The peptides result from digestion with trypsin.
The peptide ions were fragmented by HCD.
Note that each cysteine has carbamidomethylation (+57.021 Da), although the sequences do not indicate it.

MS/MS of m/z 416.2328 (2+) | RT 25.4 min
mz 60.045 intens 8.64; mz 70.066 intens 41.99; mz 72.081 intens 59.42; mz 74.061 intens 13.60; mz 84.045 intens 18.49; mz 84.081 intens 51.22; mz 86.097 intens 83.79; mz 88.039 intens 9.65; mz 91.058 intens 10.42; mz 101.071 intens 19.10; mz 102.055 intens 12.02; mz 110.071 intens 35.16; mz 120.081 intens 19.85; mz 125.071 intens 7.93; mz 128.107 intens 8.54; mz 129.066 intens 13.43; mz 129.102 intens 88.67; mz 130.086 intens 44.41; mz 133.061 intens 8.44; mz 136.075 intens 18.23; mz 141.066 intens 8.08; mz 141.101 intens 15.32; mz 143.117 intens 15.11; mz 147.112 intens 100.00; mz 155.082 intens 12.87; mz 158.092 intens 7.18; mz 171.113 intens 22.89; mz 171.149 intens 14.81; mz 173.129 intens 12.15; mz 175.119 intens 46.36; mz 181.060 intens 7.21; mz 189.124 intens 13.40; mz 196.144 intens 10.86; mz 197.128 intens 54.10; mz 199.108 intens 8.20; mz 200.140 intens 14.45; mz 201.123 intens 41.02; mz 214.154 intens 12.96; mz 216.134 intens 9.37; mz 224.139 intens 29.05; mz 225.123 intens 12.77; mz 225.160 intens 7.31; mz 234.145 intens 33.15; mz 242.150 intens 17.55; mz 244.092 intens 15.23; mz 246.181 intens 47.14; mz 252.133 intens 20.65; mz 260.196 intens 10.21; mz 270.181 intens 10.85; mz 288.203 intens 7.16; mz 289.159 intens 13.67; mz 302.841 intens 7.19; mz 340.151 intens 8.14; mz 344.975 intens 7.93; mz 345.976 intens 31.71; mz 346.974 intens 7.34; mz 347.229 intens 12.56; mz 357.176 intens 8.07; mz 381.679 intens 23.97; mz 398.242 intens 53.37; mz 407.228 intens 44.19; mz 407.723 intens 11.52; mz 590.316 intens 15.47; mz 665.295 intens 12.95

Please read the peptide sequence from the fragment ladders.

The neutral mass calculated from the precursor m/z 416.2328 and charge 2+ is 830.451 Da.

Start at 19.018 (water plus a proton) and follow the y series from the C-terminus:
y1 147.112: +128.094 = K
y2 234.145: +87.033 = S
y3 347.229: +113.084 = L/I
y5 590.316: +243.087 = possibly D + Q, or E + N, or G + W (order not shown)
Delta (MH+ - last y): 241.14 = possibly L/I + Q (order not shown)

With a proton (1.007) as the starting point, the b ladder from the N-terminus reads:
b2 242.150: +241.143 = possibly L/I + Q (order not shown)
b3 357.176: +115.026 = D

Joining the ladders at b 357.176 and y 347.229: 128.06 = Q

That gives [gap 241.143]DQLSK; these steps do not settle the rest. L = Leu or Ile.

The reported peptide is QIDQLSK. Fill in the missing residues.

The gap of 241.143 is QI, calculated 241.143.
The peptide's calculated mass is 830.450 Da.

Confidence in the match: 98%
Ion assignments: 147.112 is y1 | 129.102 is y1-18 | 86.097 is imm. L/I | 84.081 is imm. K-17 | 130.086 is y1-17 | 407.228 is prec-18^2 | 234.145 is y2 | 224.139 is b2-18 | 101.071 is a1 | 84.045 is imm. Q-17 | 242.150 is b2 | 590.316 is y5 | 214.154 is a2 | 225.123 is b2-17 | 347.229 is y3 | 407.723 is prec-17^2 | 88.039 is imm. D | 216.134 is y2-18 | 60.045 is imm. S | 340.151 is b3-17 | 357.176 is b3